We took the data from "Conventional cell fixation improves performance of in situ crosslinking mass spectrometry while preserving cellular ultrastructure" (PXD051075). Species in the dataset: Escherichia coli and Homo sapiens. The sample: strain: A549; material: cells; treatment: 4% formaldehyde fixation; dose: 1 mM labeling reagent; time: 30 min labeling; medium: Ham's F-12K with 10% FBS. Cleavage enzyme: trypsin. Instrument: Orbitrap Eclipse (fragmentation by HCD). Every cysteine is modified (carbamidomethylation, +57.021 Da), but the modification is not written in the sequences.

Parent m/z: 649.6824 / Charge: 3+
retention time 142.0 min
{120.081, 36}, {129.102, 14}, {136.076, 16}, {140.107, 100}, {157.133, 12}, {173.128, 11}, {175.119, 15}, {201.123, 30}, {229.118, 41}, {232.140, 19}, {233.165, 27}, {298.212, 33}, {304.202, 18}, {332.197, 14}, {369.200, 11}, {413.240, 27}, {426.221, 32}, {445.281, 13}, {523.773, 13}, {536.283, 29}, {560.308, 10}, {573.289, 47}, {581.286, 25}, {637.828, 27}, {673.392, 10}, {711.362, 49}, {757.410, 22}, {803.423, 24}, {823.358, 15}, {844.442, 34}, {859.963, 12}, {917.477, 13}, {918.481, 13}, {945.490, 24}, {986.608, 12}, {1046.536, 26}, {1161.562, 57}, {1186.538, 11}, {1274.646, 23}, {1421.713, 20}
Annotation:
| m/z | ion |
|---|---|
| 175.119 | y1 |
| 232.140 | y2 |
| 369.200 | y3 |
| 426.221 | y4 |
| 573.289 | y5 |
| 757.410 | y6 |
| 844.442 | y7 |
| 945.490 | y8 |
| 1046.536 | y9 |
| 523.773 | y9++ |
| 1161.562 | y10 |
| 581.286 | y10++ |
| 1274.646 | y11 |
| 637.828 | y11++ |
| 1421.713 | y12 |
| 711.362 | y12++ |
| 803.423 | y13++ |
| 859.963 | y14++ |
| 917.477 | y15++ |
| 229.118 | b2 |
| 673.392 | b5 |
| 201.123 | a2 |
| 298.212 | internal LK[+56.0262] |
| 304.202 | internal K[+56.0262]F-CO |
| 332.197 | internal K[+56.0262]F |
| 413.240 | internal DLK[+56.0262] |
| 445.281 | internal LK[+56.0262]F |
| 560.308 | internal DLK[+56.0262]F |
| 120.081 | immonium F |
Best match: IDLK[+56.0262]FIDTTSK[+56.0262]FGHGR
How sure: 90%
Other candidates: n/a
Modifications: propionylation on K4 and propionylation on K11
Monoisotopic mass: 1946.0262 Da
Explained intensity: 74%
Backbone bonds with an ion: 15 of 15
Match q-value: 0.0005
Precursor neutral mass: 1946.025 Da
Residues the ladder does not order: none